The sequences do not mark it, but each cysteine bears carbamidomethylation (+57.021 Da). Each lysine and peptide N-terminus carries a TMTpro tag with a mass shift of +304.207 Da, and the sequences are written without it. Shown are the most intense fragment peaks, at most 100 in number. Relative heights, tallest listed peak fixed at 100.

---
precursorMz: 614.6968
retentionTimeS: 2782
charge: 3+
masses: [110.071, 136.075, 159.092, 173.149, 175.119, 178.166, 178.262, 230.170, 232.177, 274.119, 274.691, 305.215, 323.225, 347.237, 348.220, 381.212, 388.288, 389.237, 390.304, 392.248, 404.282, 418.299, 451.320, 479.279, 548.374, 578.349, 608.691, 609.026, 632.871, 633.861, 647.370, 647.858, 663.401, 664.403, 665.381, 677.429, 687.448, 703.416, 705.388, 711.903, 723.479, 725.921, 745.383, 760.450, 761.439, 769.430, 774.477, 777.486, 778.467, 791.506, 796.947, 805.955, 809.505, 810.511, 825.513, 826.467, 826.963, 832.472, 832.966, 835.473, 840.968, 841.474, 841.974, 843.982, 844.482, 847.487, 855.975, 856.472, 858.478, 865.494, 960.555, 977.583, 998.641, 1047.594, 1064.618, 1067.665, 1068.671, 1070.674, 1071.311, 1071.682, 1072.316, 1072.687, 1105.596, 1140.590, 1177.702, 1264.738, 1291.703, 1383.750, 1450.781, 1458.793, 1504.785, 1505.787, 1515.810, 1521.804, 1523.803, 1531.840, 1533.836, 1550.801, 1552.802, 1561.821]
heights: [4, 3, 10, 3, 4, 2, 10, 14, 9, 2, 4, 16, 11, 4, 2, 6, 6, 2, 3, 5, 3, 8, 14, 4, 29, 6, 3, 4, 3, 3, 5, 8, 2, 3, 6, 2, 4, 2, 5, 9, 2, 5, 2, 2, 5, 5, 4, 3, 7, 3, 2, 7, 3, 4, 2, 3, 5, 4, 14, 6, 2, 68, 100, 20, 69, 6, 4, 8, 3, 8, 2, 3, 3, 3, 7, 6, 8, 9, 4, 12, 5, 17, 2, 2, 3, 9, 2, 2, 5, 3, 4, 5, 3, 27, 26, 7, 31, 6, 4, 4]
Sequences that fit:
1) SSVSLSWSRPK (99%)
Calculated mass: 1841.0656 Da
Mass error: +1.6 ppm
Intensity explained: 22%
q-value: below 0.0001
Protein: Titin (Ttn, A2ASS6)
Taxon: Mus musculus
Measured neutral mass: 1841.069 Da
Order not shown by the fragments: S8-R9
Explained peaks:
y2: 548.374
intact tag: 305.215
y1: 451.320
imm(W): 159.092
y8: 1264.738
b6: 865.494
b9^2: 647.858
y6: 1064.618
b5: 778.467
b6-H2O: 847.487
b3: 578.349
b4: 665.381
b1: 392.248
b4-H2O: 647.370
y10^2: 725.921
b2: 479.279
precursor-NH3^3: 609.026
y2^2: 274.691
y3-NH3: 687.448
y4-NH3: 774.477
y5: 977.583
y4: 791.506
y7: 1177.702
precursor-H2O^3: 608.691
y8^2: 632.871
y6-NH3: 1047.594
b5-H2O: 760.450
y5-NH3: 960.555

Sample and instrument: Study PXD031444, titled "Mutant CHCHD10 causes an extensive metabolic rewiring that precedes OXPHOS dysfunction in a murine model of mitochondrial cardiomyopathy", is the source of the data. The sample originates from Mus musculus. Sample details: material: heart. Cleavage enzyme: trypsin. Acquisition: HCD on Orbitrap Fusion Lumos.